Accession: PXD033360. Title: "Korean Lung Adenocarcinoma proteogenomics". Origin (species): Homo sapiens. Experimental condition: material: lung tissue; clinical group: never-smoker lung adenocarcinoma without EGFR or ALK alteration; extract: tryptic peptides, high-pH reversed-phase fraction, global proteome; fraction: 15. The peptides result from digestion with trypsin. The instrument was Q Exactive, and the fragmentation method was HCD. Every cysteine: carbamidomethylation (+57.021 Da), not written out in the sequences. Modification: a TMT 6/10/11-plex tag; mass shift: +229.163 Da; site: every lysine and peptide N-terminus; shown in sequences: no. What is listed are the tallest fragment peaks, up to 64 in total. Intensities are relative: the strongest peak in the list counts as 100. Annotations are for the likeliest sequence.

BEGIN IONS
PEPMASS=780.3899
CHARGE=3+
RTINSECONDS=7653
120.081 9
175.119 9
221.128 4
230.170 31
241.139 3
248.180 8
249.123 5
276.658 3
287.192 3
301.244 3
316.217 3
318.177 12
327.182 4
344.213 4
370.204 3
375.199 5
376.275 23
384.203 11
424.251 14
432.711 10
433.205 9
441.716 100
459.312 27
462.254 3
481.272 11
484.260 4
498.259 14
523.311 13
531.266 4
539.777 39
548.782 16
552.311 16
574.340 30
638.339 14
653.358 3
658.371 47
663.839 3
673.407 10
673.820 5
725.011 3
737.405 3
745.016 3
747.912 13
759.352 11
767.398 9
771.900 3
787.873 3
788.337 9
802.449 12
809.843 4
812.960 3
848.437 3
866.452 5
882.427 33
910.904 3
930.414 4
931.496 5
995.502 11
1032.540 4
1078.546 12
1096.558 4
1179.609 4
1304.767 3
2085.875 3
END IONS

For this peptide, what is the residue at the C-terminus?
That is lysine (K).

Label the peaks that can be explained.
[(376.275, "y1 +K"), (523.311, "y2 +M[Oxidation]"), (638.339, "y3 +D"), (737.405, "y4 +V"), (866.452, "y5 +E"), (287.192, "b1 +G"), (424.251, "b2 +H"), (481.272, "b3 +G"), (241.139, "b3++"), (552.311, "b4 +A"), (276.658, "b4++"), (653.358, "b5 +T"), (327.182, "b5++"), (767.398, "b6 +N"), (384.203, "b6++"), (882.427, "b7 +D"), (441.716, "b7++"), (995.502, "b8 +L"), (498.259, "b8++"), (1096.558, "b9 +T"), (548.782, "b9++"), (459.312, "y2-CH4SO"), (574.340, "y3-CH4SO"), (673.407, "y4-CH4SO"), (802.449, "y5-CH4SO"), (848.437, "y5-H2O"), (931.496, "y6-CH4SO"), (1032.540, "y7-CH4SO"), (1179.609, "y8-CH4SO"), (318.177, "b5-H2O++"), (375.199, "b6-H2O++"), (432.711, "b7-H2O++"), (433.205, "b7-NH3++"), (1078.546, "b9-H2O"), (539.777, "b9-H2O++"), (663.839, "b11-H2O++"), (221.128, "int. TF-CO"), (249.123, "int. TF"), (120.081, "Imm-F"), (230.170, "cleaved tag")]

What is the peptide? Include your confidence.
{"GHGATNDLTFTEEVDM[Oxidation]K": "90%", "GHGATNDLTTFEEVDM[Oxidation]K": "5%"}
These differ by one swap of neighbours.

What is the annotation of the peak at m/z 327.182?
Ion: b5++. m/z: 327.182. Corresponds to the first 5 residues (GHGAT), charge 2+.

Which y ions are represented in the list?
y1, y2, y3, y4 and y5.

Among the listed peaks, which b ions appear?
b1, b2, b3, b4, b5, b6, b7, b8 and b9.

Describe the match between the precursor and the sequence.
Against the calculated m/z of 780.3912, the error is -1.6 ppm.